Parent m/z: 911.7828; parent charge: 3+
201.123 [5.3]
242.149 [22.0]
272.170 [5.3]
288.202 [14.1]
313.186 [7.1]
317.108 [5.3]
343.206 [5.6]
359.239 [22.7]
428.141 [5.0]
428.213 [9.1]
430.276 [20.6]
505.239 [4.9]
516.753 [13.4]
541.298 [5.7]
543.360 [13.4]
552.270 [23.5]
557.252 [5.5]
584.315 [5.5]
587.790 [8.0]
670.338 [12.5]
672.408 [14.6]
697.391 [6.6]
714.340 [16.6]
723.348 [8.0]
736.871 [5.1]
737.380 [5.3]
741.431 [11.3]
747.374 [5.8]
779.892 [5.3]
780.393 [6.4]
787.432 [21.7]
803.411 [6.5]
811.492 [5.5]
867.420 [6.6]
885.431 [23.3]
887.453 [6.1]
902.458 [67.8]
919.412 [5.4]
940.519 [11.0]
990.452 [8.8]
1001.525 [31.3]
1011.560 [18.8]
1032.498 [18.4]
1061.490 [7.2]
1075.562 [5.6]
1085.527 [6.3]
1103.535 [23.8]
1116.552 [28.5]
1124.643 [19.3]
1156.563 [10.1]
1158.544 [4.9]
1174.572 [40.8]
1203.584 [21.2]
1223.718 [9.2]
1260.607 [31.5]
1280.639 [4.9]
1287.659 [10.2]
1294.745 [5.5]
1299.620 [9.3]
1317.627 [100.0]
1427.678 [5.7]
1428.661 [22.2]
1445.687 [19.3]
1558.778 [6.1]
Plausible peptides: {"LAGADLESQFAALEGGSDVDDELAALR": "very high"}
PTMs: none
Formula: C116H185N31O45
Monoisotopic mass: 2732.3141 Da
Precursor mass error: +4.6 ppm
Cleavages seen: 22 of 26
Measured neutral mass: 2732.327 Da
Order not shown by the fragments: L1-G3, S8-Q9, L26-R27
Assigned peaks: y2 = 288.202, y3 = 359.239, y4 = 430.276, y5 = 543.360, y6 = 672.408, y7 = 787.432, y8 = 902.458, y9 = 1001.525, y10 = 1116.552, y11 = 1203.584, y12 = 1260.607, y13 = 1317.627, b3 = 242.149, b4 = 313.186, b5 = 428.213, b6 = 541.298, b7 = 670.338, b9 = 885.431, b10 = 1032.498, b11 = 1103.535, b12 = 1174.572, b13 = 1287.659, y13-H2O = 1299.620, y14-H2O = 1428.661, b9-H2O = 867.420, b11-H2O = 1085.527, b12-H2O = 1156.563, internal GGSD = 317.108

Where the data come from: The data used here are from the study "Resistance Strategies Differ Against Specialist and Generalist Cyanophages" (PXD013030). Conditions of this sample: organism: Synechococcus; treatment: cyanophage infection. Digestion was done with trypsin. The fragmentation method was HCD, and the measurements were made on Q Exactive.